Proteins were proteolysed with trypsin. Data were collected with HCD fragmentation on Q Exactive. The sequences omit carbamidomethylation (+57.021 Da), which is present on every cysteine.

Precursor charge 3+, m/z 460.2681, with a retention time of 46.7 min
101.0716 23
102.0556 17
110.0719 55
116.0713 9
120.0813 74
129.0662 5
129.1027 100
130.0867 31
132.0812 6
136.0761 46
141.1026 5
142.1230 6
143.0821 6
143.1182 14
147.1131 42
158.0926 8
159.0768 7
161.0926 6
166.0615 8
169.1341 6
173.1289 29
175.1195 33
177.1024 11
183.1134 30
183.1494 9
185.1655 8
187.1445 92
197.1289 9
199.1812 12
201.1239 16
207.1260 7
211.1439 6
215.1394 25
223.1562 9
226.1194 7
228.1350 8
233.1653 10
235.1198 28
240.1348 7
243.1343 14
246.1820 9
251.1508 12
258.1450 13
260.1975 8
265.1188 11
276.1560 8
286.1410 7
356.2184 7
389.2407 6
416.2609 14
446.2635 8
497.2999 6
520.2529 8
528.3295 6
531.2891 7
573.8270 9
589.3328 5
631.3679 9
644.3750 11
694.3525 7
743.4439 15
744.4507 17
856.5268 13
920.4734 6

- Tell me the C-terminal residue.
  Lysine (K)

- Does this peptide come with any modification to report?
  No, nothing to report.

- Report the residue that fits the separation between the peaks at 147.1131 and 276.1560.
  A residue mass of 129.0426, that of glutamate (E), matches the observed gap of 129.0429.

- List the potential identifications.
  TLEYKIEILEK
How sure: almost certain, 99%

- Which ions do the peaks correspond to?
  [(147.11, "y1"), (276.16, "y2"), (389.24, "y3"), (631.37, "y5"), (744.45, "y6"), (215.14, "b2"), (129.10, "y1-H2O"), (130.09, "y1-NH3"), (258.15, "y2-H2O"), (573.83, "y9-H2O²⁺"), (197.13, "b2-H2O"), (187.14, "a2"), (356.22, "IEI internal"), (102.06, "imm(E)"), (136.08, "imm(Y)")]